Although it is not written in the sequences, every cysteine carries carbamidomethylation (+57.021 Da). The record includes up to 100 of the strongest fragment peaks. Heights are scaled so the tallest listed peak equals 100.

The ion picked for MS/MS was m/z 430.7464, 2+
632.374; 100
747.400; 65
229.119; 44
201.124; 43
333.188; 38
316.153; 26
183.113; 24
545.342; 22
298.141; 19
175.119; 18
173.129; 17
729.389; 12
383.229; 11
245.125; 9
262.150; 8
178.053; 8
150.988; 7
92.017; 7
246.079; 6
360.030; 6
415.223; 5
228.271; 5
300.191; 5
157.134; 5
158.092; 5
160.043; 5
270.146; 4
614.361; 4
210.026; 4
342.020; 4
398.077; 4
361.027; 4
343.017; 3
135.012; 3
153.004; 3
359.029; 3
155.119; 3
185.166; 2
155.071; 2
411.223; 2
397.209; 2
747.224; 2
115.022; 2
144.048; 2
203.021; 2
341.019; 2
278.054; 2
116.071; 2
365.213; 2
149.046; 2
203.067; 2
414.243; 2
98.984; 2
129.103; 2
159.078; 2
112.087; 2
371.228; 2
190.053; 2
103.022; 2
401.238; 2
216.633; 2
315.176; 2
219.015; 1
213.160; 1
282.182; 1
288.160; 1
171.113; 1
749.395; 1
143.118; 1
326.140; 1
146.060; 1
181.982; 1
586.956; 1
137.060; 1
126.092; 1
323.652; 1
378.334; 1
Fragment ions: 632.374 [y6+]; 747.400 [y7+]; 229.119 [b2+]; 201.124 [a2+]; 333.188 [y3+]; 316.153 [b3+]; 545.342 [y5+]; 298.141 [b3-H2O+]; 175.119 [y1+]; 729.389 [y7-H2O+]; 245.125 [y2-NH3+]; 262.150 [y2+]; 300.191 [internal SLV]; 158.092 [y1-NH3+]; 614.361 [y6-H2O+]; 185.166 [internal LV-CO]; 411.223 [b4-H2O+]; 203.067 [internal DS]; 414.243 [y4-H2O+]; 159.078 [internal AS]; 112.087 [imm. R-NH3]; 371.228 [internal SLVA]; 216.633 [y4++]; 315.176 [y3-H2O+]; 213.160 [internal LV]; 282.182 [internal SLV-H2O]; 288.160 [a3+]; 171.113 [internal VA]; 143.118 [internal VA-CO]
Candidate peptides:
1) LDSLVASR, near certain
PTMs: none
Formula: C36H65N11O13
Calculated monoisotopic mass: 859.4763 Da
Intensity explained: 71%
Bonds covered: 7 of 7
Order not shown by the fragments: none

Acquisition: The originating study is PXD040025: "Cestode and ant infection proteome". The sample comes from Temnothorax nylanderi. The proteins underwent trypsin digestion. MS/MS on Q Exactive HF, fragmentation by HCD.